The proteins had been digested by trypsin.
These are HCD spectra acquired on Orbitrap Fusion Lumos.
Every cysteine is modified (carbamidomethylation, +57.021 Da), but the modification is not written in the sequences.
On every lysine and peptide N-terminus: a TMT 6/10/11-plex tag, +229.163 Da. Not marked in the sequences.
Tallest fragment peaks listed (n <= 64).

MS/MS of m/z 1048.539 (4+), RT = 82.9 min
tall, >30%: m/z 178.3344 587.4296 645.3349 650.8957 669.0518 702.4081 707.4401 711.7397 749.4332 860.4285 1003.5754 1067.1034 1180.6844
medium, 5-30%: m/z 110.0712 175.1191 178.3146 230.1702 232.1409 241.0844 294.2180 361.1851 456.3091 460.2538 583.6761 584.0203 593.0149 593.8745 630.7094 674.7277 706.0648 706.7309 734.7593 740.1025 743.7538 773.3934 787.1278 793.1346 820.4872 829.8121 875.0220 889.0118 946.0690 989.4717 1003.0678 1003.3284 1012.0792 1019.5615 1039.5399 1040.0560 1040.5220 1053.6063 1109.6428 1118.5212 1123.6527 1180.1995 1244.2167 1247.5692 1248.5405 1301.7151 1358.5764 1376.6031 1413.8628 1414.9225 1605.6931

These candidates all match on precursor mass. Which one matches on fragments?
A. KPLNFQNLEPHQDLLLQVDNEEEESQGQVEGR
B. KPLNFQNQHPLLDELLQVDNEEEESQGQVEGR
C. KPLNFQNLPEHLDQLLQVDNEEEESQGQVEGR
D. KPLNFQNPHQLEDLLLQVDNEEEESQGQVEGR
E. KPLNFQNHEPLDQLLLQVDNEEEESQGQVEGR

The answer is C, KPLNFQNLPEHLDQLLQVDNEEEESQGQVEGR. Matched b and y ions by option: 30 for A, 25 for B, 32 for C, 25 for D and 27 for E.

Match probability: 0.99
Fragment matches: imm(H) at 110.0712, y(1) at 175.1191, intact tag at 230.1702, y(2) at 232.1409, b(1)^2+ at 294.2180, y(3) at 361.1851, b(4)^2+ at 456.3091, y(4) at 460.2538, b(1) at 587.4296, b(11)^3+ at 593.0149, b(6)^2+ at 593.8745, b(12)^3+ at 630.7094, y(6) at 645.3349, b(7)^2+ at 650.8957, b(13)^3+ at 669.0518, b(8)^2+ at 707.4401, b(14)^3+ at 711.7397, b(15)^3+ at 749.4332, y(7) at 773.3934, b(16)^3+ at 787.1278, b(10)^2+ at 820.4872, b(17)^3+ at 829.8121, y(8) at 860.4285, b(11)^2+ at 889.0118, y(9) at 989.4717, b(13)^2+ at 1003.0678, b(14)^2+ at 1067.1034, y(10) at 1118.5212, b(15)^2+ at 1123.6527, b(16)^2+ at 1180.1995, b(17)^2+ at 1244.2167, y(11) at 1247.5692, y(12)-H2O at 1358.5764, y(12) at 1376.6031, b(8) at 1413.8628